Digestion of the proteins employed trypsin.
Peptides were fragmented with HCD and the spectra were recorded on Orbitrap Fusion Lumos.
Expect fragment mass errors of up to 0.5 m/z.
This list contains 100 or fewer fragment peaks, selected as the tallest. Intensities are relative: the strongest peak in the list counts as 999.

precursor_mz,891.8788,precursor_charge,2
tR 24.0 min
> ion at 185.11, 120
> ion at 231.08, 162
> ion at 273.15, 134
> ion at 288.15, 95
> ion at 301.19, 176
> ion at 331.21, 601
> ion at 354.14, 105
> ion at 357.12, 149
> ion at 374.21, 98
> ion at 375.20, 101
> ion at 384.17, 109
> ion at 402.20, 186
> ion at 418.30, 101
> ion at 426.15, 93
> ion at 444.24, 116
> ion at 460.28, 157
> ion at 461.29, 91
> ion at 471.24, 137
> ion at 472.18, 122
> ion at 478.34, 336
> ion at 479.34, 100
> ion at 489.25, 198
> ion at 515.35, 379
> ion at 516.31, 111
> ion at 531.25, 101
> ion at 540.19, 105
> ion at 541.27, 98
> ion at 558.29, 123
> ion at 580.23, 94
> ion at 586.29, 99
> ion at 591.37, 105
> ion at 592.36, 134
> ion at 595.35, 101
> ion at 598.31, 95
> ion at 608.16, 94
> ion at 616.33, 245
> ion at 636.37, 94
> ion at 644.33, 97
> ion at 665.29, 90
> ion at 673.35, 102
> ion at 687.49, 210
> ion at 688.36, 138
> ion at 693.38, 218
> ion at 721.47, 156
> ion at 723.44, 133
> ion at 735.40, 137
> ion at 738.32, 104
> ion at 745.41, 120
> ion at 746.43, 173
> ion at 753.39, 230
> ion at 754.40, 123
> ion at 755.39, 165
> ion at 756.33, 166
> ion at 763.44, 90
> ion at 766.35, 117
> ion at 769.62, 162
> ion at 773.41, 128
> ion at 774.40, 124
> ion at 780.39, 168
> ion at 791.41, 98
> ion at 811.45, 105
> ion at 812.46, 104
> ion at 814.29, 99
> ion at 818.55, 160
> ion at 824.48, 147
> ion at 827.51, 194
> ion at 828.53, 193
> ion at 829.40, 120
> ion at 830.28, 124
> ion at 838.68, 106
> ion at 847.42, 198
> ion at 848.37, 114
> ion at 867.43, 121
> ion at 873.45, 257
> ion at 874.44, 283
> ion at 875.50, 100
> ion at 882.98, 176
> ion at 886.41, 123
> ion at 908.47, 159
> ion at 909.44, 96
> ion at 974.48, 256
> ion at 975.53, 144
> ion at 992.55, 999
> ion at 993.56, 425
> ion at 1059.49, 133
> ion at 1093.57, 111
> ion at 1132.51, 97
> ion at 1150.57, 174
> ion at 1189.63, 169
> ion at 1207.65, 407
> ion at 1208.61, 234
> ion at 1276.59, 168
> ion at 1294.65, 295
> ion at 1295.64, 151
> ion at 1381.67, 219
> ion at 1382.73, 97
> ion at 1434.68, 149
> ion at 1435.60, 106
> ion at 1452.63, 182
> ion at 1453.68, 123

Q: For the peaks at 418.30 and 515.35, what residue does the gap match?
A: Gap 97.05: proline (P), residue mass 97.05.

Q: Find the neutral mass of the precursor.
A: The calculation (m/z − 1.00728) × 2 returns 1781.743 Da.

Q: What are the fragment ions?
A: y4+ 331.21, y5+ 418.30, y6+ 515.35, y7+ 616.33, y8+ 753.39, y9+ 824.48, y11+ 992.55, y12+ 1093.57, y13+ 1150.57, y14+ 1207.65, y15+ 1294.65, y16+ 1381.67, b2+ 231.08, b3+ 288.15, b4+ 402.20, b5+ 489.25, b9+ 791.41, b16+ 1452.63, y7-H2O+ 598.31, y8-H2O+ 735.40, y11-H2O+ 974.48, y14-H2O+ 1189.63, y15-H2O+ 1276.59, b4-H2O+ 384.17, b5-H2O+ 471.24, b6-H2O+ 558.29, b8-NH3+ 673.35, b9-H2O+ 773.41, b16-H2O+ 1434.68, a4+ 374.21, parent-H2O++ 882.98, y6+ iso1 516.31, y8+ iso1 754.40, y11-H2O+ iso1 975.53, y11+ iso1 993.56, y14+ iso1 1208.61, y15+ iso1 1295.64, y16+ iso1 1382.73, b16+ iso1 1453.68

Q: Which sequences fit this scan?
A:
  DDGNSSGGTPAAHTPSPSGA	almost certain

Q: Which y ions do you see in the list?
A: y4, y5, y6, y7, y8, y9, y11, y12, y13, y14, y15 and y16.

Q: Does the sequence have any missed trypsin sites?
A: Missed cleavages: none.

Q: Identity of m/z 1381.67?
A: m/z 1381.67 corresponds to y16+, i.e. the last 16 residues (SSGGTPAAHTPSPSGA), charge 1+.